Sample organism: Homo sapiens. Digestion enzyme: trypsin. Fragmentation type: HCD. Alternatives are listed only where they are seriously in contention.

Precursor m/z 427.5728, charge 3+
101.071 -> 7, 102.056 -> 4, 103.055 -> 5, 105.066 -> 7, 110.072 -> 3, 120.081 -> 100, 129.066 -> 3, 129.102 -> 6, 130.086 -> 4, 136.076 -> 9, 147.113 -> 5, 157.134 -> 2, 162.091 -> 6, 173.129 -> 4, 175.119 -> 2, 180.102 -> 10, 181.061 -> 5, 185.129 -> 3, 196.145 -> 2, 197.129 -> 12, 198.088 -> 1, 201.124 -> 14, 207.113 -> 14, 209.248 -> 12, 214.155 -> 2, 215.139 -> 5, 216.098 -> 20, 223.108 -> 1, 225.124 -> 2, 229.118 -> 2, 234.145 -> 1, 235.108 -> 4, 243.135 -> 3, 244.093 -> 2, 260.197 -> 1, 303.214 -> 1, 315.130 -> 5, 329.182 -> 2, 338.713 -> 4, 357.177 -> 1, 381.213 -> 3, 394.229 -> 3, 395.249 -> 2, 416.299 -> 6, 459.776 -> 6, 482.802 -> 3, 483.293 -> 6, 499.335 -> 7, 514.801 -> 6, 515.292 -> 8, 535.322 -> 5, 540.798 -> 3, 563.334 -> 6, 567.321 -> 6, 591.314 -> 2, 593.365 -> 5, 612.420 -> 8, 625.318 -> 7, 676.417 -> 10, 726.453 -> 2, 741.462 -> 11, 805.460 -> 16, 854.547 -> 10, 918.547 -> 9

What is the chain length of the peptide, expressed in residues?
10 residues in total.

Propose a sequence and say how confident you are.
FSQIELM(ox)LRK
Confidence: 99%
Other possibilities: none found

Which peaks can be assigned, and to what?
120.081 F immonium, 216.098 internal-SQ, 805.460 y6, 207.113 a2, 741.462 y6-CH4SO, 676.417 y5, 854.547 y7-CH4SO, 918.547 y7, 612.420 y5-CH4SO, 515.292 y8-NH3++, 499.335 y4-CH4SO, 101.071 Q immonium, 514.801 y8-H2O++, 567.321 y9++, 563.334 y4, 129.102 y1-H2O, 459.776 y7++, 416.299 y3, 535.322 y9-CH4SO++, 147.113 y1, 215.139 internal-IE-CO, 338.713 y5++, 235.108 b2, 102.056 E immonium, 130.086 y1-NH3, 243.135 internal-IE, 394.229 y6-H2O++, 329.182 internal-SQI, 225.124 internal-IE-H2O, 198.088 internal-SQ-H2O, 303.214 y2

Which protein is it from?
Ankyrin repeat domain-containing protein 22 (ANKRD22, Q5VYY1), residues 180 to 189.

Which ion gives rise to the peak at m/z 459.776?
At m/z 459.776 the ion is y7++, which denotes the last 7 residues (IELMLRK), charge 2+.

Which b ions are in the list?
b2.